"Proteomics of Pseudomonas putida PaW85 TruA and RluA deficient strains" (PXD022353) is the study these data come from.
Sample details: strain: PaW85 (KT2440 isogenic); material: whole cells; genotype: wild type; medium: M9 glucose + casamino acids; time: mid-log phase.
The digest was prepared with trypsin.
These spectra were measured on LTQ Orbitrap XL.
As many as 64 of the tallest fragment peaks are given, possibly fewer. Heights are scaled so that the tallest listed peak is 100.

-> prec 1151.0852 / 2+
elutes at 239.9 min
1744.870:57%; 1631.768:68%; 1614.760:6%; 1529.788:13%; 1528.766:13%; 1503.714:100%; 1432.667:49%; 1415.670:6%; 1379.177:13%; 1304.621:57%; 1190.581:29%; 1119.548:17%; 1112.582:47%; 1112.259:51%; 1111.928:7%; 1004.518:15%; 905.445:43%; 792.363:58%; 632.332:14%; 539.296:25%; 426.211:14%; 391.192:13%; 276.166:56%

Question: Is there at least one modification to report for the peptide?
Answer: Yes. Mods: carbamidomethylation on C15.

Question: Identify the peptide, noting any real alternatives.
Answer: GLLSWLQAQNADVIC(cam)LQDTR
Match confidence: 0.99
Next best: none found

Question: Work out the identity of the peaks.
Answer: y2 (276.166) | y3 (391.192) | b5-H2O (539.296) | y5 (632.332) | y6 (792.363) | y7 (905.445) | y8 (1004.518) | y9 (1119.548) | y10 (1190.581) | y11 (1304.621) | y12-NH3 (1415.670) | y12 (1432.667) | y13 (1503.714) | y14-NH3 (1614.760) | y14 (1631.768) | y15 (1744.870)

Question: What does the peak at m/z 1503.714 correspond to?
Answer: For m/z 1503.714, the assignment is y13: the last 13 residues (AQNADVICLQDTR), charge 1+.

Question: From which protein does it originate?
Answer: Catabolite repression control protein (PP_5292, Q88C91), residues 18 to 37.

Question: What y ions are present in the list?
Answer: y2, y3, y5, y6, y7, y8, y9, y10, y11, y12, y13, y14 and y15.